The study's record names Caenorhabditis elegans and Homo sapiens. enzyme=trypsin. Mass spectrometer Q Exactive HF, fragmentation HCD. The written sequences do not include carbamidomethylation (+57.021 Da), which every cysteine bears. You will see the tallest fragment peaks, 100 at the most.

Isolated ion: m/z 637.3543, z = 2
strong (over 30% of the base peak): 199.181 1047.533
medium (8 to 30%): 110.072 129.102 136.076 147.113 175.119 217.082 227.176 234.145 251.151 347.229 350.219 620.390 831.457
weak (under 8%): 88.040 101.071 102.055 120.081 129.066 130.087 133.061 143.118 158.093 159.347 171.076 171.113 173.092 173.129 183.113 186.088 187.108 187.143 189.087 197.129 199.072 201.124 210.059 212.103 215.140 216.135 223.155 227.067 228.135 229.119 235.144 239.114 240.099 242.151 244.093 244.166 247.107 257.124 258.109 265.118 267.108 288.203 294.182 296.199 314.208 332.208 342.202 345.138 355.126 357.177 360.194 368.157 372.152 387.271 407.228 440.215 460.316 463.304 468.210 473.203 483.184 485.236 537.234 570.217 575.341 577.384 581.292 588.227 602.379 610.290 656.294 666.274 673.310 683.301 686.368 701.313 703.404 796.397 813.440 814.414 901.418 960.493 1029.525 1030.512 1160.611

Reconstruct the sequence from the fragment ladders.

The precursor at m/z 637.3543, charge 2+, has a neutral mass of 1272.694 Da.

From a start of water plus a proton (19.018), the y ions read from the C-terminal end:
y1 147.113: +128.095 = K
y2 234.145: +87.032 = S
y3 347.229: +113.084 = L/I
y4 460.316: +113.087 = L/I
y5 575.341: +115.025 = D
y6 703.404: +128.063 = Q
y7 831.457: +128.053 = Q
y8 960.493: +129.036 = E
y9 1047.533: +87.040 = S
y10 1160.611: +113.078 = L/I
Delta (MH+ - last y): 113.09 = L/I

Reading from the N-terminal end, the b series starts at a proton (1.007):
b2 227.176: +226.169 = a mass that would fit L/I + L/I
b3 314.208: +87.032 = S

It matches LISEQQDLLSK, which is 1272.693 Da by calculation. Telling L from I takes more than these masses.

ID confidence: 99%
Peak identities: {"immonium D": 88.04, "immonium Q": 101.07, "immonium E": 102.06, "y1-H2O+": 129.10, "y1-NH3+": 130.09, "y1+": 147.11, "internal IS-CO": 173.13, "internal IS-H2O": 183.11, "internal SE-CO": 189.09, "internal SE-H2O": 199.07, "a2+": 199.18, "internal IS": 201.12, "y2-H2O+": 216.14, "internal SE": 217.08, "b2+": 227.18, "internal DL": 229.12, "y2+": 234.15, "internal EQ-H2O": 240.10, "internal QD": 244.09, "internal QQ": 257.12, "internal EQ": 258.11, "b3-H2O+": 296.20, "b3+": 314.21, "internal DLL": 342.20, "internal SEQ": 345.14, "y3+": 347.23, "internal QDL": 357.18, "internal QQD": 372.15, "y7-H2O++": 407.23, "y4+": 460.32, "internal QQDL": 485.24, "y5+": 575.34, "y6-NH3+": 686.37, "y6+": 703.40, "y7-H2O+": 813.44, "y7+": 831.46, "y8+": 960.49, "y9-H2O+": 1029.53, "y9-NH3+": 1030.51, "y9+": 1047.53, "y10+": 1160.61}